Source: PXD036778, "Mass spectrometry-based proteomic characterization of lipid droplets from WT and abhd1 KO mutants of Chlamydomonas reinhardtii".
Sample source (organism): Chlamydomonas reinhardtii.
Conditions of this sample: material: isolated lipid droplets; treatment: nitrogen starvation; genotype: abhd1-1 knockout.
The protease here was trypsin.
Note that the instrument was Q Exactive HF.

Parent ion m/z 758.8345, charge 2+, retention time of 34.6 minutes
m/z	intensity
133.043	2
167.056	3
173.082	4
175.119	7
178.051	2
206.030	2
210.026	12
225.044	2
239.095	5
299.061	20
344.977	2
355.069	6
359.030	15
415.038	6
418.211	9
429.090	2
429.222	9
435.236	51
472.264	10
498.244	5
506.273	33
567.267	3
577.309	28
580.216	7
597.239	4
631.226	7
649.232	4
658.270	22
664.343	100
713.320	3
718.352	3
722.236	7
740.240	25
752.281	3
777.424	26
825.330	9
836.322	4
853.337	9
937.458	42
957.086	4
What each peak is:
  133.043 C(cam) immonium
  175.119 y1
  418.211 y3-NH3
  429.222 b4
  435.236 y3
  506.273 y4
  577.309 y5
  580.216 b5
  664.343 y6
  722.236 b6-H2O
  740.240 b6
  777.424 y7
  853.337 b7
  937.458 y8
Suggested sequence: TGNRC(+47.98)C(+57.02)ISAAPYR, 90%
Modified residues: trioxidation on C5 and carbamidomethylation on C6
Precursor mass error: -0.9 ppm
Intensity explained: 69%
Neutral mass: 1515.654 Da